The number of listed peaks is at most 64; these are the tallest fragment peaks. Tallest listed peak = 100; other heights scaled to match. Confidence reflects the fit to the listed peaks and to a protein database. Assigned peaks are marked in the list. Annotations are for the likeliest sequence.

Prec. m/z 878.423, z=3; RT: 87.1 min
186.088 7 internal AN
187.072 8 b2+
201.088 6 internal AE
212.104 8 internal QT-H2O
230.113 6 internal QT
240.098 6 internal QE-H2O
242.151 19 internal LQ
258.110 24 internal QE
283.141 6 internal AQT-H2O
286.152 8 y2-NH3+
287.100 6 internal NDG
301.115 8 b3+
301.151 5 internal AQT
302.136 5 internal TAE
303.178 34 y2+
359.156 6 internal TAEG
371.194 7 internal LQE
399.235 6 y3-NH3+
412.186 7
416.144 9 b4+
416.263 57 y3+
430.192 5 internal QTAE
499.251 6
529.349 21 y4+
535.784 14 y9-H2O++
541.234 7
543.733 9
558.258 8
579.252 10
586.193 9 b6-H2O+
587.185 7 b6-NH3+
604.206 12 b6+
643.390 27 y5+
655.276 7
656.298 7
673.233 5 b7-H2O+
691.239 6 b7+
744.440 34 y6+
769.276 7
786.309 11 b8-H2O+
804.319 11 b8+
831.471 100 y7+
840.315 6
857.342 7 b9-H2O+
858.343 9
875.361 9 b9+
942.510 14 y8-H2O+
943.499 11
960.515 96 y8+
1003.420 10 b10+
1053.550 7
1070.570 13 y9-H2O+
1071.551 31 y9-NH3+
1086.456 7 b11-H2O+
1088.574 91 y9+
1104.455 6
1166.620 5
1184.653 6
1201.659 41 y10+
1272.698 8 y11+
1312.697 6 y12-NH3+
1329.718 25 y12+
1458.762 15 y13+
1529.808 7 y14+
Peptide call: N(deam)ANDGMSLAQTAEGALQESTNILQR [65%]; NAN(deam)DGMSLAQTAEGALQESTNILQR [30%]
The doubt is over which residue is modified.
Observed mass: 2632.247 Da

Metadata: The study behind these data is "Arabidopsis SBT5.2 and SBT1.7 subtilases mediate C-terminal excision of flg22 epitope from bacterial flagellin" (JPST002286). Apoplastic fluid or o-chlorophenol-extracted culture medium proteins (or gel pieces) reduced with TCEP, alkylated, Lys-C/trypsin digested, C18 desalted; flagellin digests extracted without trypsin. Nano-LC C18, Q Exactive DDA, HCD top10. Sample conditions: organism: Arabidopsis thaliana; strain: Columbia; material: submerged culture medium; genotype: wild type; medium: B5 liquid medium with 1% sucrose; extract: Lys-C/trypsin digest. Cleaved with trypsin. The mass spectrometer used was Q Exactive, with HCD as the fragmentation method.